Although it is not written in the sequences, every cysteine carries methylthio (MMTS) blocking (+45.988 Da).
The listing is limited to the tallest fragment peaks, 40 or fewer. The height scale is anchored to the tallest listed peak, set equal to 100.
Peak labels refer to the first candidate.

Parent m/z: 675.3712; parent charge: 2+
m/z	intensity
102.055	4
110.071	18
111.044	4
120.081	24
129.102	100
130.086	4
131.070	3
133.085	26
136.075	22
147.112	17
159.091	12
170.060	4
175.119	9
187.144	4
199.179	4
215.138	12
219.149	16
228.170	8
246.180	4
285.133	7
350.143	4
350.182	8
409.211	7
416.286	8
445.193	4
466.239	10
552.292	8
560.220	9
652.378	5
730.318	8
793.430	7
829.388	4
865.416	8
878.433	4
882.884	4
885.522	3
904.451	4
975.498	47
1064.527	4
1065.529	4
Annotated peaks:
imm. F	120.081
y1-H2O	129.102
y1-NH3	130.086
y1	147.112
a2	219.149
y2-H2O	228.170
y2	246.180
y4	416.286
internal PCVV	445.193
y10++	552.292
internal PCVVD	560.220
y8	878.433
y9	975.498
Top candidate: FVKPCVVDVAVK
Confidence in the match: 0.99
Chemical formula: C62H104N14O15S2
Theoretical neutral mass: 1348.7247 Da
Precursor error: +2.3 ppm
Intensity explained: 55%
Cleavages seen: 6 of 11
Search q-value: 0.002
Protein: C-22 sterol desaturase ERG5 (ERG5, P54781)
Organism: Saccharomyces cerevisiae
Neutral mass: 1348.728 Da
Stretches of unproven order: F1-V2, C5-D8, V9-A10

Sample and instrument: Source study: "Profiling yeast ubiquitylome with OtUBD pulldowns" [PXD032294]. Taxon: Saccharomyces cerevisiae. Sample conditions: material: whole cell lysate, affinity pulldown eluate; medium: YPD; time: mid-exponential phase. The proteins were cleaved with trypsin. Recorded on Q Exactive.